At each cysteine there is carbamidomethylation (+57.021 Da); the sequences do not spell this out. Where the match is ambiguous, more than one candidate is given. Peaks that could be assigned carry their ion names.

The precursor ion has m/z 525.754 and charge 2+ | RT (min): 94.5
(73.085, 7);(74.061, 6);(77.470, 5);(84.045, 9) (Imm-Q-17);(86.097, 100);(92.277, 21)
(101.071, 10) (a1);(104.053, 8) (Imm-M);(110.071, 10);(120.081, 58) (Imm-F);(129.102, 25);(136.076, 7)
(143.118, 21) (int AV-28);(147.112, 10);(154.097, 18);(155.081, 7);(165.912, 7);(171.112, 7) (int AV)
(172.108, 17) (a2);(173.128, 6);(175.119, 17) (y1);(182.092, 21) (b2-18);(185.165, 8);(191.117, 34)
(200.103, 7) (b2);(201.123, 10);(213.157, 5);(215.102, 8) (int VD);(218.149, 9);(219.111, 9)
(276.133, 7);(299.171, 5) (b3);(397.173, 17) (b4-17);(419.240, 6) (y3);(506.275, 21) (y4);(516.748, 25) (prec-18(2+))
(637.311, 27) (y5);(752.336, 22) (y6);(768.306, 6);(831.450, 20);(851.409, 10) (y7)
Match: QAVDMSPFR
Conf.: 0.99
Chemical formula: C45H71N13O14S
Explained intensity: 49%
Cleavages seen: 6 of 8
Precursor neutral mass: 1049.493 Da

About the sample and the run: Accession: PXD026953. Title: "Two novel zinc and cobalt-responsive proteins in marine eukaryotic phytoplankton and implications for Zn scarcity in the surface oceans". The sample: organism: Thalassiosira pseudonana; strain: CCMP1335; material: whole cells; treatment: zinc added (no cobalt); time: log phase; medium: EDTA-buffered trace metal seawater medium. Protein cleavage by trypsin. Source instrument: Q Exactive.